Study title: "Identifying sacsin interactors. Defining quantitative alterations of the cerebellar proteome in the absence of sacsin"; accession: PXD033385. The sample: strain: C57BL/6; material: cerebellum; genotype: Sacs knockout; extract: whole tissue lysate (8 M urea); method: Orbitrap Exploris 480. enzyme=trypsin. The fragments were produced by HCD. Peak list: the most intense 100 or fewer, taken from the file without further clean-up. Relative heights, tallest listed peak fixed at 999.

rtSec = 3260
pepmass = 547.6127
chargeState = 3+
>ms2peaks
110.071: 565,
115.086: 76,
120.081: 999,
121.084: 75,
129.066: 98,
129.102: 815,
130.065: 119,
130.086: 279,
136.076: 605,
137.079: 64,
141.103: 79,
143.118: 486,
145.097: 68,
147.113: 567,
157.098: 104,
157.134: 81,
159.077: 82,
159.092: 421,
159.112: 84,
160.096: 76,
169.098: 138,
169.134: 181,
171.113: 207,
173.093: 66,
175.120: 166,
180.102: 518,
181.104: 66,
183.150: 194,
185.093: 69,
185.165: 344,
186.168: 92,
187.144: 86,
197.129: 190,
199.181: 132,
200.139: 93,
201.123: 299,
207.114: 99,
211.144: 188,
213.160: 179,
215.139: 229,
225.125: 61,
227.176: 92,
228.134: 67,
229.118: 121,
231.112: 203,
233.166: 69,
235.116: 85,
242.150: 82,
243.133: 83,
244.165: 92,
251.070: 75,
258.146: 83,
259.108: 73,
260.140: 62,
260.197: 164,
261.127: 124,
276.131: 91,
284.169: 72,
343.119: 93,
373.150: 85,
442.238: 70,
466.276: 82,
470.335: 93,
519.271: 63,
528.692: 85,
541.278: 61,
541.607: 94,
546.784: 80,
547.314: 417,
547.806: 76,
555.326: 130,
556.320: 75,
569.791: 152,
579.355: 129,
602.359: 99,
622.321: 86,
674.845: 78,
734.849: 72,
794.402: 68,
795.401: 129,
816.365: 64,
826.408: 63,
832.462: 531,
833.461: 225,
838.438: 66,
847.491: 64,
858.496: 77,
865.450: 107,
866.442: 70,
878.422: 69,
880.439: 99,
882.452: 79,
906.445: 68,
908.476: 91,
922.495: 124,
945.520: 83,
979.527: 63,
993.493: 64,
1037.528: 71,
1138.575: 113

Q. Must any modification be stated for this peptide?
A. No reportable modification.

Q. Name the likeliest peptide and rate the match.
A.
* QFNLTDDDLLRYK - 99%

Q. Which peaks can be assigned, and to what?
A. immonium F (120.081); immonium F iso1 (121.084); y1-H2O (129.102); y1-NH3 (130.086); immonium Y (136.076); immonium Y iso1 (137.079); y1 (147.113); y3-NH3^2 (225.125); b2-NH3 (259.108); b2 (276.131); b3-NH3 (373.150); y3 (466.276); y8^2 (519.271); precursor-H2O^3 (541.607); y9^2 (569.791); y4 (579.355); y11-NH3^2 (674.845); y7 (922.495); y8 (1037.528); y9 (1138.575)

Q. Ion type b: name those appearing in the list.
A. b2.

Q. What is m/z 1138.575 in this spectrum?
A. You are looking at y9 at m/z 1138.575, which corresponds to the last 9 residues (TDDDLLRYK), charge 1+.

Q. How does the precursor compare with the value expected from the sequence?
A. Theoretical m/z 547.6141; mass error -2.6 ppm.